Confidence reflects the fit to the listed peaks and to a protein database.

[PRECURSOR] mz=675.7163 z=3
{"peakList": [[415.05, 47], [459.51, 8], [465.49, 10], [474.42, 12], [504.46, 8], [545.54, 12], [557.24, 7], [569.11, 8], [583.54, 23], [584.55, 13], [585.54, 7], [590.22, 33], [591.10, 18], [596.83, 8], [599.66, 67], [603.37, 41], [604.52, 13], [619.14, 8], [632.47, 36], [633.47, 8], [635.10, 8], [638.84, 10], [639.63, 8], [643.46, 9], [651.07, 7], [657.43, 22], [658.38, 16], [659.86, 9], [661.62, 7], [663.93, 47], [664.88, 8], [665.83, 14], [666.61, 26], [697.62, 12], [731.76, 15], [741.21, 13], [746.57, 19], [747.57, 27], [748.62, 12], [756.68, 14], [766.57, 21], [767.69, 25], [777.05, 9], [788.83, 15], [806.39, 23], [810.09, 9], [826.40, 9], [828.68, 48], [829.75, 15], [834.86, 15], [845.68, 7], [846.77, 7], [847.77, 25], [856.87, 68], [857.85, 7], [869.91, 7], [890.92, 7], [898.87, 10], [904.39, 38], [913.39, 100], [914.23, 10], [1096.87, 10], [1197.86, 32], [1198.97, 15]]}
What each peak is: 474.42 [y4]; 545.54 [y5]; 632.47 [y6]; 731.76 [y7]; 828.68 [y8]; 415.05 [y8 2+]; 465.49 [y9 2+]; 756.68 [y14 2+]; 806.39 [y15 2+]; 856.87 [y16 2+]; 913.39 [y17 2+]; 767.69 [b7]; 1096.87 [b10]; 1197.86 [b11]; 599.66 [b11 2+]; 697.62 [b13 2+]; 741.21 [b14 2+]; 826.40 [b16 2+]; 869.91 [b17 2+]; 633.47 [y6 13C]; 829.75 [y8 13C]; 1198.97 [b11 13C]
Candidate: SLLTVRPEAETPVSAVSIR - near certain
Modifications: none
Calculated monoisotopic mass: 2024.1266 Da
Precursor error: +0.2 ppm
Bonds covered: 13 of 18
Stretches of unproven order: S1-L2, R6-P7, E8-E10, I18-R19

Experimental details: Sample origin: Selaginella moellendorffii. The sample: run type: fraction series; material: green tissue; extract: native protein extract, size exclusion chromatography; fraction: SEC fraction 03. Proteins were proteolysed with trypsin. Instrument | Orbitrap Fusion Lumos. Low-resolution MS/MS; allow 0.5 m/z on fragment masses.